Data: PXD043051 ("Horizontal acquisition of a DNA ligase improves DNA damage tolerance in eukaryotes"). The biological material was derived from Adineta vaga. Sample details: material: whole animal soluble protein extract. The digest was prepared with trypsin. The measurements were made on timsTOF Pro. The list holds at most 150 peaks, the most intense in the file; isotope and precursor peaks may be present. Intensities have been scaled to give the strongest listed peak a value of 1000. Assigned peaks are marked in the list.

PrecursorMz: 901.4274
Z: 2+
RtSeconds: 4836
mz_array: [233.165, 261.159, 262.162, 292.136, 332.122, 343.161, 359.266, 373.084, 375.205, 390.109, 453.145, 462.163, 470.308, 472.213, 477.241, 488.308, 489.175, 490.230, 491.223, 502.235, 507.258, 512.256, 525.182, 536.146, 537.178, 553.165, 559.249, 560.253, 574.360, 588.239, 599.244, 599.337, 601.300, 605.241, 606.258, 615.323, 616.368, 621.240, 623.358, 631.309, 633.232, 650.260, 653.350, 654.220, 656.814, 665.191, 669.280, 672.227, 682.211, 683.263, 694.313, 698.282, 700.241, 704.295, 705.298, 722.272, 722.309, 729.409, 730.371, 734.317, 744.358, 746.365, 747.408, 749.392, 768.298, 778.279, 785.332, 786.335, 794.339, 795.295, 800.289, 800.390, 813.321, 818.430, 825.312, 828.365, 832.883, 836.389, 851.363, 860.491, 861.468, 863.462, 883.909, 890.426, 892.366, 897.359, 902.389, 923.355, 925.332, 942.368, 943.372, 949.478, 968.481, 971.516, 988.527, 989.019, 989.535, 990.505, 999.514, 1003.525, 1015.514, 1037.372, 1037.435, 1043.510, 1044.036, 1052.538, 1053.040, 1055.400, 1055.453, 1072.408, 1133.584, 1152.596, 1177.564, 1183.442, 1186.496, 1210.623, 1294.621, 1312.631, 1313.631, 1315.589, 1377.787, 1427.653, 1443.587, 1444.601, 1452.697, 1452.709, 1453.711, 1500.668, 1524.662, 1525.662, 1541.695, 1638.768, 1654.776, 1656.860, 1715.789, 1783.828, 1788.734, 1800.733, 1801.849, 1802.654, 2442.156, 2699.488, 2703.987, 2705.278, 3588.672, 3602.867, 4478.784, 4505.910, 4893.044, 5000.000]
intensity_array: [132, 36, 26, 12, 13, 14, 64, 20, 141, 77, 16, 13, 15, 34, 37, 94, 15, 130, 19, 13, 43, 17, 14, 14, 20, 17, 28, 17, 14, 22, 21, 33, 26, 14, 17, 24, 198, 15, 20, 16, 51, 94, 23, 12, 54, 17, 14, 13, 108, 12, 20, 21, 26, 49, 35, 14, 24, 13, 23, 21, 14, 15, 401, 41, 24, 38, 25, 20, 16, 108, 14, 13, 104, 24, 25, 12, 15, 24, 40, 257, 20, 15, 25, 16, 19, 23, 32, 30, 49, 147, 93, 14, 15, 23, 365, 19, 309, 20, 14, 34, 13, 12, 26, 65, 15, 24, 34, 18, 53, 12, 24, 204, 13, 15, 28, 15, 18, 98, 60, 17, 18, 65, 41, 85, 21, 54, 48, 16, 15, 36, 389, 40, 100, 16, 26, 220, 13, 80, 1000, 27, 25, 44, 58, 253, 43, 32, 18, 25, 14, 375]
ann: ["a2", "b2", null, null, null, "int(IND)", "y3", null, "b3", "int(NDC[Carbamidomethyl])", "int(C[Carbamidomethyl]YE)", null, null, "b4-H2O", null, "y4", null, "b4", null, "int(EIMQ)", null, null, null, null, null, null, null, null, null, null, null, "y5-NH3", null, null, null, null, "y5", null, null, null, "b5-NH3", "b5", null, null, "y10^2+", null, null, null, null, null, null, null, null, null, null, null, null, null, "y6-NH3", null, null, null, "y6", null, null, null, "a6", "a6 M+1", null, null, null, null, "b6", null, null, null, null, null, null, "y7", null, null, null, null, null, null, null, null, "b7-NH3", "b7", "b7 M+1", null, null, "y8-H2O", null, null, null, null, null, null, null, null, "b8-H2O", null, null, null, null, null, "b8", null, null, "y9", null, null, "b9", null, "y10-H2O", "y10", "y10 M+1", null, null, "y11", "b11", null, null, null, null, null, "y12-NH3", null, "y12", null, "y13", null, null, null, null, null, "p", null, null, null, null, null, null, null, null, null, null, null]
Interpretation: FINDC[Carbamidomethyl]YEIMQELVK, 0.99
Modifications: carbamidomethylation on C5
Formula: C80H124N18O25S2
Precursor mass error: -1.3 ppm
Residues the ladder does not order: L12-K14